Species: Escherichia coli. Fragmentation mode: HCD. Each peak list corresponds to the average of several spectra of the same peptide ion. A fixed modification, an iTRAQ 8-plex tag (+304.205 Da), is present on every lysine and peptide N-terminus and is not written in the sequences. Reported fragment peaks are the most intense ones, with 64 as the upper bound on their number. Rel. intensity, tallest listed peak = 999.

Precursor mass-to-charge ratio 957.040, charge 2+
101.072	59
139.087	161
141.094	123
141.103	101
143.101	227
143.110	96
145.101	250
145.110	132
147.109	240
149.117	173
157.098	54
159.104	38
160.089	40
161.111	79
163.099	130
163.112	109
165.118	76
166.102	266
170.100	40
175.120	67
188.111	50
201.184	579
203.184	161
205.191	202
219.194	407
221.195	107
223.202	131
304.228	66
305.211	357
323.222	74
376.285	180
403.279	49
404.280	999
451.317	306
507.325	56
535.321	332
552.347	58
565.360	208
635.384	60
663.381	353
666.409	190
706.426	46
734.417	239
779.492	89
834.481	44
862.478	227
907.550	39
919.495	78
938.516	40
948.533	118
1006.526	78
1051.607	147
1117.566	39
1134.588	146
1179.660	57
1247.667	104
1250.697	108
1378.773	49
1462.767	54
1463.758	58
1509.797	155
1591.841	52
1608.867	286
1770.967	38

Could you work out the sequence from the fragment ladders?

The neutral mass calculated from the precursor m/z 957.040 and charge 2+ is 1912.065 Da.

Starting from water plus a proton (19.018), the y series reads from the C-terminus:
y1 451.317: +432.299 = K(+304.21)
y2 565.360: +114.043 = N
y3 666.409: +101.049 = T
y4 779.492: +113.083 = L/I
y5 907.550: +128.058 = Q
y7 1051.607: +144.057 = a gap that fits G + S (order open)
y8 1179.660: +128.053 = Q
y9 1250.697: +71.037 = A
y10 1378.773: +128.076 = Q
y11 1509.797: +131.024 = M
Taking the last y ion from MH+ leaves 403.28 = V with the terminal +304.21

b ladder, read from the N-terminal end, beginning with a proton (1.007):
b1 404.280: +403.273 = V with the terminal +304.21
b2 535.321: +131.041 = M
b3 663.381: +128.060 = Q
b4 734.417: +71.036 = A
b5 862.478: +128.061 = Q
b6 919.495: +57.017 = G
b7 1006.526: +87.031 = S
b8 1134.588: +128.062 = Q
b9 1247.667: +113.079 = L/I
b11 1462.767: +215.100 = a gap that fits N + T, or Q + S (order open)
Gap from the last b ion to MH+ - H2O: 432.30 = K(+304.21)

The assignment is VMQAQGSQLTNK, and calculation gives its mass as 1912.066 Da. These steps cannot tell L from I.

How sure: 0.99
Peak labels: 101.072 = immonium Q, 305.211 = intact tag, 376.285 = a1+, 404.280 = b1+, 451.317 = y1+, 507.325 = a2+, 535.321 = b2+, 565.360 = y2+, 635.384 = a3+, 663.381 = b3+, 666.409 = y3+, 706.426 = a4+, 734.417 = b4+, 779.492 = y4+, 834.481 = a5+, 862.478 = b5+, 907.550 = y5+, 919.495 = b6+, 948.533 = precursor-NH3++, 1006.526 = b7+, 1051.607 = y7+, 1117.566 = b8-NH3+, 1134.588 = b8+, 1179.660 = y8+, 1247.667 = b9+, 1250.697 = y9+, 1378.773 = y10+, 1462.767 = b11+, 1463.758 = b11+ M+1, 1509.797 = y11+